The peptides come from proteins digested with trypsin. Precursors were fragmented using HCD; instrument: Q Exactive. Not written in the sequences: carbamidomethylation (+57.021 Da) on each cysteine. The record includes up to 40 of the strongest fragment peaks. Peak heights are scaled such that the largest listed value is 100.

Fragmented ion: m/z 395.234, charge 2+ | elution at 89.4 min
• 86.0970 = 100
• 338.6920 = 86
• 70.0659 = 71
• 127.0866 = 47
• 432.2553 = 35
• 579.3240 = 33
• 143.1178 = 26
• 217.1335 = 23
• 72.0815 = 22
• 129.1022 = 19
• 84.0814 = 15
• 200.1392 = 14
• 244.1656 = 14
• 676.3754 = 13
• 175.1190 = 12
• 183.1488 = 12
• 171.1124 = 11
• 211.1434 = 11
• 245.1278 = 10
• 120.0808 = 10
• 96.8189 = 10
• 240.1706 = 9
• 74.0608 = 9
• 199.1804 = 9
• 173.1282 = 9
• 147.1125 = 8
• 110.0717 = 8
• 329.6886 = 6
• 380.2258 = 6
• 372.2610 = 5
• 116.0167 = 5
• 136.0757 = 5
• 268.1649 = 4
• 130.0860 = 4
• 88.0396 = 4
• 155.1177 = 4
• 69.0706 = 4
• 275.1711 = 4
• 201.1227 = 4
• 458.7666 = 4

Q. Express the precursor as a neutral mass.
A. The m/z less the proton mass (1.00728), all multiplied by 2, is 788.453 Da.

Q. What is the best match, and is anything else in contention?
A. IPFSAVR - 95%

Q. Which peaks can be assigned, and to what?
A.
70.0659 immonium P
72.0815 immonium V
86.0970 immonium L/I
120.0808 immonium F
143.1178 internal-AV-CO
171.1124 internal-AV
175.1190 y1
183.1488 a2
211.1434 b2
217.1335 internal-PF-CO
245.1278 internal-PF
329.6886 y6-H2O 2+
338.6920 y6 2+
432.2553 y4
579.3240 y5
676.3754 y6

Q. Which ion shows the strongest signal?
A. That's immonium L/I at m/z 86.0970, in other words the immonium ion of leucine or isoleucine.

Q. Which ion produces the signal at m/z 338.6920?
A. The ion y6 2+ accounts for m/z 338.6920: the last 6 residues (PFSAVR), charge 2+.